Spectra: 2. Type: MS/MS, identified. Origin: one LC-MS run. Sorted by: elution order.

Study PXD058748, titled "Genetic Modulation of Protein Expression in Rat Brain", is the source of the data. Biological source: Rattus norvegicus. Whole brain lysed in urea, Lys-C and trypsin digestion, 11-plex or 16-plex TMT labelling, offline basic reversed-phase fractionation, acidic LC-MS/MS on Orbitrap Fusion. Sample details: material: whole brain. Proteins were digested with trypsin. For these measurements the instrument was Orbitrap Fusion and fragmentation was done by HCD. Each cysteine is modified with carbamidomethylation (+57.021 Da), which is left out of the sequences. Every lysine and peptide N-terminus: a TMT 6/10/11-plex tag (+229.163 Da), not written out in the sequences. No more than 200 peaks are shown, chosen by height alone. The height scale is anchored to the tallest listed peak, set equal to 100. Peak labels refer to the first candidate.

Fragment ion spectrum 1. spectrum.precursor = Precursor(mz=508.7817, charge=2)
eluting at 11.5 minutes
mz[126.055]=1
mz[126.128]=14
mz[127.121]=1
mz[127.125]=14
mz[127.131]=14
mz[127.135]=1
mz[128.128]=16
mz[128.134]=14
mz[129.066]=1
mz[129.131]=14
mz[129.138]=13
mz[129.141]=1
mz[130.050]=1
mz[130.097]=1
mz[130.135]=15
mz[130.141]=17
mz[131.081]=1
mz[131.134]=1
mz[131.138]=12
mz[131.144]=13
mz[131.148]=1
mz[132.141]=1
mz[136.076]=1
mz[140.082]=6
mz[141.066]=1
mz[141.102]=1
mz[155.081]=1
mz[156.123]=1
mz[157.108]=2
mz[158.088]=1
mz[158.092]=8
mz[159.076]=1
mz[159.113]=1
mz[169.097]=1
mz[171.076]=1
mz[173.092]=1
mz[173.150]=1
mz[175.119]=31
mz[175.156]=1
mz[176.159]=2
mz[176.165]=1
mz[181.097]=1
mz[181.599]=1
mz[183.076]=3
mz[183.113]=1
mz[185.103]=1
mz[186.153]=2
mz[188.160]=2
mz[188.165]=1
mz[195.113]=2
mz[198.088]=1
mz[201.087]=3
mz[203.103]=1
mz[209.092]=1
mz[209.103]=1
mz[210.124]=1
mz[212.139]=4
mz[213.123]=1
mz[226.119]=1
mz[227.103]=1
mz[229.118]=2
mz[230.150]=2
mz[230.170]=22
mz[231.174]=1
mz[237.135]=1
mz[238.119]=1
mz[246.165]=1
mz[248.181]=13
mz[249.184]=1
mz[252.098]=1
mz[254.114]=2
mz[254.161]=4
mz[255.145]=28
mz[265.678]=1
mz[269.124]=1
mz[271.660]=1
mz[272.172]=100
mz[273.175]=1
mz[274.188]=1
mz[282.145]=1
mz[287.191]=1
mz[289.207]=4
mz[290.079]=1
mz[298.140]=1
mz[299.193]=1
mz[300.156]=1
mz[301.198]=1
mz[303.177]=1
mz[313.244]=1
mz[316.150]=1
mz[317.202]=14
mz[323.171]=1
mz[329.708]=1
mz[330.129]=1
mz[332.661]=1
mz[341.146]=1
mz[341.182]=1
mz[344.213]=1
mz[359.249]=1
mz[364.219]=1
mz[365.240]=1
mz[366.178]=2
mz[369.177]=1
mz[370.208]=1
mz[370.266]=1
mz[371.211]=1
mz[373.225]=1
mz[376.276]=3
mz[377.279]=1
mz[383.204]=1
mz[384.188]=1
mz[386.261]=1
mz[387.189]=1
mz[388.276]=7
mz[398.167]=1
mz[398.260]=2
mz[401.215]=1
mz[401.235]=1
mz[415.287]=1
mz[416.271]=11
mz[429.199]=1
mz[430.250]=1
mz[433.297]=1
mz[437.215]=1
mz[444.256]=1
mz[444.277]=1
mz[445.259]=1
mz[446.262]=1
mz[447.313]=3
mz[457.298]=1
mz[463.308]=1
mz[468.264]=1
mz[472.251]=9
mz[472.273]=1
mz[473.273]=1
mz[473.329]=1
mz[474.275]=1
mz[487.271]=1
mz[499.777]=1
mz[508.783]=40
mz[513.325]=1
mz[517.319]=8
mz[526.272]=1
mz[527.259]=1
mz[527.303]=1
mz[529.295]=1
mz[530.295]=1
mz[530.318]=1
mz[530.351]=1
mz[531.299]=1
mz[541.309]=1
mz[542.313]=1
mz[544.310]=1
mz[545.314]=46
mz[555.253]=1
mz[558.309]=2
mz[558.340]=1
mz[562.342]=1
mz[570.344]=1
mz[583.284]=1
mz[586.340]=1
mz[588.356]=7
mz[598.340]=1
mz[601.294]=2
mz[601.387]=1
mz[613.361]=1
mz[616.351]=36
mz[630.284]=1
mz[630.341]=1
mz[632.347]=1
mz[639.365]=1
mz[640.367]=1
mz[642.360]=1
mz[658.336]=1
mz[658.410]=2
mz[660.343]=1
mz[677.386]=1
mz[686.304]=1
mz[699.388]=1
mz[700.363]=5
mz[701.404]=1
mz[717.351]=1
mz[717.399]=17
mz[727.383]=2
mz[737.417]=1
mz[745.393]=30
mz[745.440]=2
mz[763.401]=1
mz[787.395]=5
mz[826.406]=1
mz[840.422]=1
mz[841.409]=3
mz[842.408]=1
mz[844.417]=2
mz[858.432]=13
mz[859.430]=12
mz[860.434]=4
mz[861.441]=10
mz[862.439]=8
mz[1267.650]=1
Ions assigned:
  175.119 y1 +R
  272.172 y2 +P
  401.215 y3 +E
  472.251 y4 +A
  601.294 y5 +E
  700.363 y6 +V
  317.202 b1 +S
  416.271 b2 +V
  545.314 b3 +E
  616.351 b4 +A
  745.393 b5 +E
  157.108 y1-H2O
  158.092 y1-NH3
  254.161 y2-H2O
  255.145 y2-NH3
  383.204 y3-H2O
  384.188 y3-NH3
  583.284 y5-H2O
  398.260 b2-H2O
  527.303 b3-H2O
  598.340 b4-H2O
  727.383 b5-H2O
  289.207 a1
  388.276 a2
  517.319 a3
  588.356 a4
  717.399 a5
  499.777 p-H2O++
  508.783 p++
  173.092 EA-CO internal
  183.076 EA-H2O internal
  201.087 EA internal
  209.092 EP-H2O internal
  227.103 EP internal
  229.118 VE internal
  282.145 VEA-H2O internal
  298.140 AEP internal
  300.156 VEA internal
  330.129 EAE internal
  429.199 VEAE internal
  230.170 whole tag
  126.128 reporter
  127.121 reporter
  127.125 reporter
  127.131 reporter
  127.135 reporter
  128.128 reporter
  128.134 reporter
  129.131 reporter
  129.138 reporter
  129.141 reporter
  130.135 reporter
  130.141 reporter
  131.134 reporter
  131.138 reporter
  131.144 reporter
  131.148 reporter
  132.141 reporter iso1
  231.174 whole tag iso1
  273.175 y2 iso1
Match: SVEAEPR, 0.99

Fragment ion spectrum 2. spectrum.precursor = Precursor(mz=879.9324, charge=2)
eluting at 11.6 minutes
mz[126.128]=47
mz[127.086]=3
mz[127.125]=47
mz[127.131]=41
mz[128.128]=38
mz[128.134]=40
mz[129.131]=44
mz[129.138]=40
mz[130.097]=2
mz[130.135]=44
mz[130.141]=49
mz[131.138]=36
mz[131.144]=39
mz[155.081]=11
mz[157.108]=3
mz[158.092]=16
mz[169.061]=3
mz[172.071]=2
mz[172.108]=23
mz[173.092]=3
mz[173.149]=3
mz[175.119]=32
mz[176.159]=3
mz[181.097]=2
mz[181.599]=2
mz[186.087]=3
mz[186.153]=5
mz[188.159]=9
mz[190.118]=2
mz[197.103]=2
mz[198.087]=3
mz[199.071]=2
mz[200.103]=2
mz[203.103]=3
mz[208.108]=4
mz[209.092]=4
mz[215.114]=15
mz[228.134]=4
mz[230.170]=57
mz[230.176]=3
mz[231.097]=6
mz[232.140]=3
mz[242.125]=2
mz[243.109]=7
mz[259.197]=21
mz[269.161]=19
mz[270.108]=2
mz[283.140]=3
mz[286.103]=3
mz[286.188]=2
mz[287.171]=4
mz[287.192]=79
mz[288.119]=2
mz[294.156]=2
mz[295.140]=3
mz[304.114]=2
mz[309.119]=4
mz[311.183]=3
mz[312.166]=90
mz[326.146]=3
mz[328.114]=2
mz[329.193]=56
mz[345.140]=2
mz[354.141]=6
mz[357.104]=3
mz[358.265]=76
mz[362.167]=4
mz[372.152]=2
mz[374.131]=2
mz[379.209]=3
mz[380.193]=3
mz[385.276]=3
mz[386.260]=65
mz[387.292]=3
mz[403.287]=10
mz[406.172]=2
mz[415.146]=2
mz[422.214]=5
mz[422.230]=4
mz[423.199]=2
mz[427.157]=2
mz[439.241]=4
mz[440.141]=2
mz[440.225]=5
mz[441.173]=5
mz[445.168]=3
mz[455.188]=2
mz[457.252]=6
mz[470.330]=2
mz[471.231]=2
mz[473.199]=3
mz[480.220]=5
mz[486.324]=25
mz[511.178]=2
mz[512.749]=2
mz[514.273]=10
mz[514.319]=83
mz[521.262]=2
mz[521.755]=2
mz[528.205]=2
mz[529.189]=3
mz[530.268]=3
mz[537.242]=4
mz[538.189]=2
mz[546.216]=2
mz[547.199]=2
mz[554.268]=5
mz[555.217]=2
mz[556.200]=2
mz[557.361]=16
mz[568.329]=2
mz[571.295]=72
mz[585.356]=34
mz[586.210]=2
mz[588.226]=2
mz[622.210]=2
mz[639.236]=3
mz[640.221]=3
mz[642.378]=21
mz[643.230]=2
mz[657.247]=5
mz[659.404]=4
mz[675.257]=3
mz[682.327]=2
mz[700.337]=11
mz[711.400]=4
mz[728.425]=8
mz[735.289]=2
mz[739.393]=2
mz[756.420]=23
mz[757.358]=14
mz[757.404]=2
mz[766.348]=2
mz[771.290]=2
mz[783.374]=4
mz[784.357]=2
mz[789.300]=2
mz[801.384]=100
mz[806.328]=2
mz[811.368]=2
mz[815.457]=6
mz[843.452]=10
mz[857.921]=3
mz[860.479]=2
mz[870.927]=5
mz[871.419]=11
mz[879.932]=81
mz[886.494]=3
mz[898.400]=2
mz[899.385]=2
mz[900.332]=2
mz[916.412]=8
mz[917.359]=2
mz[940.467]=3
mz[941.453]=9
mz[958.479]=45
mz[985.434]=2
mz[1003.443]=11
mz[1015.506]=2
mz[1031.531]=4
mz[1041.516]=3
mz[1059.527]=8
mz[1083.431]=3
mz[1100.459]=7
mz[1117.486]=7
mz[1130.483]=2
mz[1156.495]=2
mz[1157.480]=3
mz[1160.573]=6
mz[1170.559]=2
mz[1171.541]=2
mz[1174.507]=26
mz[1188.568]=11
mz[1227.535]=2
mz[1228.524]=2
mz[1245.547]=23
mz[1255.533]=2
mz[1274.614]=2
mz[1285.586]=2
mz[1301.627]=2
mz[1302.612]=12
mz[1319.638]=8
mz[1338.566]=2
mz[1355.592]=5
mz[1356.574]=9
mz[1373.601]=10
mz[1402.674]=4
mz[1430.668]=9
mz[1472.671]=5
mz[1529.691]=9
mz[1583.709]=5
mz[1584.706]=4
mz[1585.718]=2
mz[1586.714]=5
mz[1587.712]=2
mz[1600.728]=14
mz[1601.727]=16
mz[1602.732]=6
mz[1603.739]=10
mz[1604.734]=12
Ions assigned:
  175.119 y1 +R
  232.140 y2 +G
  329.193 y3 +P
  457.252 y4 +Q
  514.273 y5 +G
  571.295 y6 +G
  700.337 y7 +E
  801.384 y8 +T
  916.412 y9 +D
  1003.443 y10 +S
  1117.486 y11 +N
  1174.507 y12 +G
  1245.547 y13 +A
  1373.601 y14 +Q
  1472.671 y15 +V
  287.192 b1 +G
  386.260 b2 +V
  514.319 b3 +Q
  585.356 b4 +A
  642.378 b5 +G
  756.420 b6 +N
  843.452 b7 +S
  958.479 b8 +D
  1059.527 b9 +T
  1188.568 b10 +E
  1302.612 b12 +GG
  1430.668 b13 +Q
  157.108 y1-H2O
  158.092 y1-NH3
  215.114 y2-NH3
  311.183 y3-H2O
  312.166 y3-NH3
  439.241 y4-H2O
  440.225 y4-NH3
  554.268 y6-NH3
  682.327 y7-H2O
  783.374 y8-H2O
  784.357 y8-NH3
  898.400 y9-H2O
  899.385 y9-NH3
  985.434 y10-H2O
  1100.459 y11-NH3
  1156.495 y12-H2O
  1157.480 y12-NH3
  1227.535 y13-H2O
  1228.524 y13-NH3
  1355.592 y14-H2O
  1356.574 y14-NH3
  568.329 b4-NH3
  739.393 b6-NH3
  940.467 b8-H2O
  941.453 b8-NH3
  1041.516 b9-H2O
  1170.559 b10-H2O
  1171.541 b10-NH3
  1285.586 b12-NH3
  259.197 a1
  358.265 a2
  486.324 a3
  557.361 a4
  728.425 a6
  815.457 a7
  1031.531 a9
  1160.573 a10
  1274.614 a12
  1402.674 a13
  870.927 p-H2O++
  871.419 p-NH3++
  879.932 p++
  127.086 PG-CO internal
  155.081 PG internal
  172.071 GN internal
  172.108 QA-CO internal
  186.087 GQ internal
  200.103 QA internal
  203.103 TE-CO internal
  228.134 VQ internal
  231.097 TE internal
  243.109 AGN internal
  270.108 TEG-H2O internal
  283.140 GQP internal
  286.103 SDT-H2O internal
  288.119 TEG internal
  304.114 SDT internal
  345.140 TEGG internal
  372.152 EGGQ internal
  374.131 GNSD internal
  230.170 whole tag
  126.128 reporter
  127.125 reporter
  127.131 reporter
  128.128 reporter
  128.134 reporter
  129.131 reporter
  129.138 reporter
  130.135 reporter
  130.141 reporter
  131.138 reporter
  131.144 reporter
Match: GVQAGNSDTEGGQPGR, 0.99